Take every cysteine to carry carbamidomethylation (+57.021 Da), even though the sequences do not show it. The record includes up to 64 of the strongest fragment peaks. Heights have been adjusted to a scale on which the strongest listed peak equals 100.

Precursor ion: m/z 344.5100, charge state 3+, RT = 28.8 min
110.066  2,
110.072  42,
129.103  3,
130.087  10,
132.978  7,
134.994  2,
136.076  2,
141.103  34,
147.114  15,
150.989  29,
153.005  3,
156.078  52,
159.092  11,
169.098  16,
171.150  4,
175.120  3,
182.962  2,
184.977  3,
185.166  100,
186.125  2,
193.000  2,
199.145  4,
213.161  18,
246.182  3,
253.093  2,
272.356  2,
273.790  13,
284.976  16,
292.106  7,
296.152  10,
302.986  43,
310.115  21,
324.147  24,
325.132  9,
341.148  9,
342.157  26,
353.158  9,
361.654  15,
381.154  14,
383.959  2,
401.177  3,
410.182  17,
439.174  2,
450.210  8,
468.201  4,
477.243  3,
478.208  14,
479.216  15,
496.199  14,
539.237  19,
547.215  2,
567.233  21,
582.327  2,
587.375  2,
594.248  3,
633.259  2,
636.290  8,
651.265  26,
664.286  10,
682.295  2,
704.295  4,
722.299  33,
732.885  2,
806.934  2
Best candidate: LVPAGDHWH, 99%
Elemental formula: C48H66N14O12
Precursor error: +9.4 ppm
Bonds covered: 7 of 8
Protein match: C-Jun-amino-terminal kinase-interacting protein 3 (MAPK8IP3, Q9UPT6)
Protein's organism: Homo sapiens
Precursor neutral mass: 1030.508 Da
Order not fixed by the main ion series: L1-V2
Peak annotations: 110.072 [immonium H] | 141.103 [int. PA-28] | 156.078 [y1] | 159.092 [immonium W] | 169.098 [int. PA] | 185.166 [a2] | 213.161 [b2] | 253.093 [int. DH] | 273.790 [y7(3+)] | 310.115 [int. GDH] | 324.147 [y2-18] | 341.148 [int. PAGD] | 342.157 [y2] | 361.654 [y6(2+)] | 381.154 [int. AGDH] | 401.177 [y7-18(2+)] | 410.182 [y7(2+)] | 439.174 [int. DHW] | 478.208 [int. PAGDH] | 479.216 [y3] | 496.199 [int. GDHW] | 594.248 [y4] | 633.259 [y5-18] | 651.265 [y5] | 664.286 [int. PAGDHW] | 704.295 [y6-18] | 722.299 [y6]

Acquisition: The biological source of the sample is Homo sapiens. These are HCD spectra.